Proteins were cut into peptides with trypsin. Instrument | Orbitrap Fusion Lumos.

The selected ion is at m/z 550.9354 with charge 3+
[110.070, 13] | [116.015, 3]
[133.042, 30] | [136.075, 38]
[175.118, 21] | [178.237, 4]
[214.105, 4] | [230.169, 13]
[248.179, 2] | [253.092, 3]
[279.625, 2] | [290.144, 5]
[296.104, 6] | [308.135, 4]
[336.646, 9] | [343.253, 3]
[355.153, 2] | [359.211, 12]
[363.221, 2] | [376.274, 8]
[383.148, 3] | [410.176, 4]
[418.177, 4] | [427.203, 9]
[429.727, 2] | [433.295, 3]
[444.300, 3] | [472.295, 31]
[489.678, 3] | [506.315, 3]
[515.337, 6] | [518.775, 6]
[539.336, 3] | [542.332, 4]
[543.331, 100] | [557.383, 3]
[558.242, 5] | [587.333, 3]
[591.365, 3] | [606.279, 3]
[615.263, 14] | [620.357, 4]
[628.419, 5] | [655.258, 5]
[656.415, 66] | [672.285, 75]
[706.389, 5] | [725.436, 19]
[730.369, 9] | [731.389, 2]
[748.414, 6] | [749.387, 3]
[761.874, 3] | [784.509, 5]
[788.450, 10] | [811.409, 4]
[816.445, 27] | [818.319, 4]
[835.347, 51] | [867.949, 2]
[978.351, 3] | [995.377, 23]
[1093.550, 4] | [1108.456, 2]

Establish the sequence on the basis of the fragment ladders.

The neutral mass of the precursor (m/z 550.9354, 3+) is 1649.784 Da.

From the C-terminus, the y series, with water plus one proton (19.018) as its origin:
y1 175.118: +156.100 = R
y2 290.144: +115.026 = D
y3 427.203: +137.059 = H
y4 558.242: +131.039 = M
y5 615.263: +57.021 = G
y6 672.285: +57.022 = G
y7 835.347: +163.062 = Y
y8 995.377: +160.030 = C(+57.02)
y9 1108.456: +113.079 = L/I
Gap between the last y ion and the whole peptide (MH+): 542.34 = a stretch of undetermined residues

Beginning at a proton (1.007), read the b ions from the N-terminus:
b1 359.211: +358.204 = E with the terminal +229.16
b2 472.295: +113.084 = L/I
b3 543.331: +71.036 = A
b4 656.415: +113.084 = L/I
b5 816.445: +160.030 = C(+57.02)
b 1093.550: +277.105 = a mass that would fit N + Y

Record: peptide [+229.1629]-ELALC[+57.0215]YGGMHDR, matched; mass 1649.786 Da, calculated. The steps do not tell L from I, so the letters chosen there are not shown by the ladders.

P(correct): 0.99
Assigned peaks: imm(H) = 110.07, imm(C(cam)) = 133.04, imm(Y) = 136.08, y1 = 175.12, y3^2+ = 214.11, intact tag = 230.17, internal HD = 253.09, y4^2+ = 279.63, y2 = 290.14, y5^2+ = 308.14, y6^2+ = 336.65, b1 = 359.21, internal GGMH = 383.15, y3-17 = 410.18, y7^2+ = 418.18, y3 = 427.20, a2 = 444.30, b2 = 472.30, y8-17^2+ = 489.68, a3 = 515.34, b3 = 543.33, y4 = 558.24, y5 = 615.26, a4 = 628.42, y6-17 = 655.26, b4 = 656.42, y6 = 672.29, a5 = 788.45, b5 = 816.45, y7-17 = 818.32, y7 = 835.35, y8-17 = 978.35, y8 = 995.38, b8 = 1093.55, y9 = 1108.46